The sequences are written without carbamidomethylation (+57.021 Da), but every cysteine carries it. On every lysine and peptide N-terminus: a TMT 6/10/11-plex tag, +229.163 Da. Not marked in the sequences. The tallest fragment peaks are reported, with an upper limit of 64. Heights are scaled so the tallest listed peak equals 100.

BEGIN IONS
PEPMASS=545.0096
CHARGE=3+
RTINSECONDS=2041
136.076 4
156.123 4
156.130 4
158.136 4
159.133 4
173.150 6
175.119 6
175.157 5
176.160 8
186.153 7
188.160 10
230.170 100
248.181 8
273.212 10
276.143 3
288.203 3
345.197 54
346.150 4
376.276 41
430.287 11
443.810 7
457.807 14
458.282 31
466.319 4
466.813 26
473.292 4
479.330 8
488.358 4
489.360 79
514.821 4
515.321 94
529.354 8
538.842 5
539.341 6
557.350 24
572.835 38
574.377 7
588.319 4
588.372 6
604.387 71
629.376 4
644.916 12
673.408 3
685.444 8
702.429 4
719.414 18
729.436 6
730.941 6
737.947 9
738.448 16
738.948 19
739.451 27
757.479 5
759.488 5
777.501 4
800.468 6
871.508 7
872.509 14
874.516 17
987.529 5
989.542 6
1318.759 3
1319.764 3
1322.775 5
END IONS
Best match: DLVKDDIK
Certainty: very strong
Could also be: -
Modified residues: only the fixed ones; Share of listed intensity explained: 66%; Taxon: Mus musculus; Neutral mass: 1632.007 Da; Order not shown by the fragments: none
Identified fragments: 230.170 intact tag | 345.197 b1 | 376.276 y1 | 430.287 a2 | 457.807 b4^2 | 458.282 b2 | 473.292 int(KD) | 489.360 y2 | 515.321 b5^2 | 529.354 a3 | 538.842 y5^2 | 539.341 y5^2 M+1 | 557.350 b3 | 572.835 b6^2 | 588.319 int(KDD) | 588.372 y6^2 | 604.387 y3 | 629.376 b7^2 | 644.916 y7^2 | 685.444 int(LVKD) | 719.414 y4

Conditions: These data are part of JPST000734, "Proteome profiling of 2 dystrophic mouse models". Origin (species): Mus musculus. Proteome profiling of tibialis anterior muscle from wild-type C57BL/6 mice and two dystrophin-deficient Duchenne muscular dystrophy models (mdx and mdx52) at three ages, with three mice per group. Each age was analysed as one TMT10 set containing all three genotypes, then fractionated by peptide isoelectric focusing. Enzyme: trypsin. The instrument in this experiment was Q Exactive; ions were fragmented by HCD.